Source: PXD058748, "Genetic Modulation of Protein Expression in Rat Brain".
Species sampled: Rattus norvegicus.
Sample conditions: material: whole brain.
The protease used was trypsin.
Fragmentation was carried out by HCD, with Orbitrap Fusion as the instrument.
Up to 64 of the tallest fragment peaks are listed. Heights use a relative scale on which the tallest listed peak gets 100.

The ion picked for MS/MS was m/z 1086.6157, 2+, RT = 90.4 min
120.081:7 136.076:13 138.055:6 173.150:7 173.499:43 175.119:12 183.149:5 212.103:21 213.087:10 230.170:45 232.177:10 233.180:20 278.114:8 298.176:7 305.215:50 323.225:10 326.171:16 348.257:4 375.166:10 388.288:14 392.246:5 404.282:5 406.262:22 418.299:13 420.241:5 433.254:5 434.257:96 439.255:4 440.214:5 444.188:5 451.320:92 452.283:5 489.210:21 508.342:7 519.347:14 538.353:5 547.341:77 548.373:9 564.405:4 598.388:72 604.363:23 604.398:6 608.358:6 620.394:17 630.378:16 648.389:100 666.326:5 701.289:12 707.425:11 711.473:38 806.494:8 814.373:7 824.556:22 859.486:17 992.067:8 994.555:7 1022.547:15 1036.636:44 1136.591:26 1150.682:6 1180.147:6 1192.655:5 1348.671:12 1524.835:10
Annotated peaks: 648.389 (b(3)) | 434.257 (b(1)) | 451.320 (y(1)) | 547.341 (b(2)) | 598.388 (y(2)) | 305.215 (tag ion) | 1036.636 (y(6)) | 711.473 (y(3)) | 1136.591 (b(7)) | 406.262 (a(1)) | 824.556 (y(4)) | 489.210 (internal PNYN) | 212.103 (internal PN) | 859.486 (b(5)) | 620.394 (a(3)) | 630.378 (b(3)-18) | 326.171 (internal PDI) | 1022.547 (b(6)) | 519.347 (a(2)) | 136.076 (imm. Y) | 1348.671 (b(9)) | 701.289 (internal PNYNPD) | 1524.835 (y(10)) | 213.087 (internal PD) | 375.166 (internal PNY) | 278.114 (internal NY) | 994.555 (a(6)) | 120.081 (imm. F) | 1150.682 (y(7)) | 440.214 (internal NPDI) | 439.255 (internal PDII)
Assignment: (tmtpro)-ELTPNYNPDIIFK(tmtpro) (very strong)
Mods: a TMTpro tag on the N-terminus and a TMTpro tag on K13; Backbone bonds with an ion: 10 of 12; Observed mass: 2171.217 Da